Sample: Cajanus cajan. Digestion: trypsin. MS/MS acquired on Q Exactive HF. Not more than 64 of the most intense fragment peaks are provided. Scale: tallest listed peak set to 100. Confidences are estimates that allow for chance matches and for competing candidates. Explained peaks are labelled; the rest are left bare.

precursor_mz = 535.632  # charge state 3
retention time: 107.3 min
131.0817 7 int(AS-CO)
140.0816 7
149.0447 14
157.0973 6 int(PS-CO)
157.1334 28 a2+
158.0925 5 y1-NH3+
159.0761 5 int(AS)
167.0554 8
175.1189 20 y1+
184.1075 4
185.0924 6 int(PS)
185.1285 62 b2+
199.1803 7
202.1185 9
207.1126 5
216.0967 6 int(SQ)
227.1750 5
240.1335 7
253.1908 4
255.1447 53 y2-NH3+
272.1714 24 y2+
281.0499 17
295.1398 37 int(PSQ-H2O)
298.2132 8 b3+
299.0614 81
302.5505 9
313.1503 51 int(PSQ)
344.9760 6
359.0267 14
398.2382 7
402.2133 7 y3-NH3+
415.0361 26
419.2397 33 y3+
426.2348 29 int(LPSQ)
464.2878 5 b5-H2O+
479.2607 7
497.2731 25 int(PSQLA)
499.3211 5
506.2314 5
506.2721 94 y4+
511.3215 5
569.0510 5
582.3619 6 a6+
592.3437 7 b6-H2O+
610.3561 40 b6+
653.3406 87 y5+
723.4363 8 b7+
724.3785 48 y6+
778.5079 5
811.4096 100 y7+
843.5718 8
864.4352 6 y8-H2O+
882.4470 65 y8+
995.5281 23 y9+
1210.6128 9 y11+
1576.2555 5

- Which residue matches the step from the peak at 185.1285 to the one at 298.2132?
  The peaks are 113.0847 apart, matching leucine or isoleucine (L/I) with residue mass 113.0841.

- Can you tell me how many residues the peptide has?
  Residues: 15.

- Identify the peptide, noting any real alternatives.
  IALPSQLASAFSFPR
ID confidence: high

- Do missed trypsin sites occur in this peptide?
  No missed cleavages.

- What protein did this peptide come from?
  Basic 7S globulin (KK1_001789, A0A151SLE6), residues 9 to 23.

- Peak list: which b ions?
  b2, b3, b6 and b7.

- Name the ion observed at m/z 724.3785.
  The peak at m/z 724.3785 is the ion y6+, which here means the last 6 residues (AFSFPR), charge 1+.